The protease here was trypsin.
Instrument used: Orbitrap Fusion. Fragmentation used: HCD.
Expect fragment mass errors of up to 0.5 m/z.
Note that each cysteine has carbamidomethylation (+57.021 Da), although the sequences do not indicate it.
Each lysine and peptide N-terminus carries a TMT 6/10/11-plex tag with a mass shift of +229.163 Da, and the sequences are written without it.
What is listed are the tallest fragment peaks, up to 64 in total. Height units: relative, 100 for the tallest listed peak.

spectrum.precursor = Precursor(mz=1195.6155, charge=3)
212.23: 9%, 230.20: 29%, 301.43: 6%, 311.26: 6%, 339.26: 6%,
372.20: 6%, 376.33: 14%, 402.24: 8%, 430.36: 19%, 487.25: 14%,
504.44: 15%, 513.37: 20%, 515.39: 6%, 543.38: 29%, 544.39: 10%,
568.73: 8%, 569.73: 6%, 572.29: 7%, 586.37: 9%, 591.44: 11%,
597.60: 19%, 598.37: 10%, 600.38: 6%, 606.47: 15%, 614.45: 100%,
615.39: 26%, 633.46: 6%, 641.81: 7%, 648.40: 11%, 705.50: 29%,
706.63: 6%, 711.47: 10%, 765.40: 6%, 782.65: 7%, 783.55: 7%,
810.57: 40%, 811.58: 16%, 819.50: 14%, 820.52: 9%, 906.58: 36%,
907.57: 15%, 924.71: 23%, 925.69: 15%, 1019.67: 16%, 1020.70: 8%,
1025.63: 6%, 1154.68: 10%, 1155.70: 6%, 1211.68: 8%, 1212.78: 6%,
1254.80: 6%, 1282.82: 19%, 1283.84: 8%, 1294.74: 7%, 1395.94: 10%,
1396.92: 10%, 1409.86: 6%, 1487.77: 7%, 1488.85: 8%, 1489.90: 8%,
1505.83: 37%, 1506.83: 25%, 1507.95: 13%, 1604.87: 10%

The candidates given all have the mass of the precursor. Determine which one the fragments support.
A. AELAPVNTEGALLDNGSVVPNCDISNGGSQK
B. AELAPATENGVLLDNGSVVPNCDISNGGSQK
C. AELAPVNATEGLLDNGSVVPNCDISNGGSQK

Option A: AELAPVNTEGALLDNGSVVPNCDISNGGSQK. Compare the matched b and y ions: 23 for A, 20 for B and 20 for C.

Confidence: 99%
Fragment ions:
- b1, 301.43
- y1, 376.33
- a2, 402.24
- b2, 430.36
- y2, 504.44
- b8++, 513.37
- a3, 515.39
- b3, 543.38
- b3 isotope, 544.39
- a4, 586.37
- y3, 591.44
- b10++, 606.47
- b4, 614.45
- b4 isotope, 615.39
- y4, 648.40
- y5, 705.50
- y5 isotope, 706.63
- b5, 711.47
- a6, 782.65
- b6, 810.57
- b6 isotope, 811.58
- y6, 819.50
- y6 isotope, 820.52
- y7, 906.58
- y16++ or b7, 924.71
- y8, 1019.67
- y8 isotope, 1020.70
- b8, 1025.63
- b9, 1154.68
- b9 isotope, 1155.70
- b10, 1211.68
- b10 isotope, 1212.78
- a11, 1254.80
- b11, 1282.82
- y10, 1294.74
- b12, 1395.94
- b12 isotope, 1396.92
- y12-H2O, 1487.77
- y12, 1505.83
- y12 isotope, 1506.83
- y13, 1604.87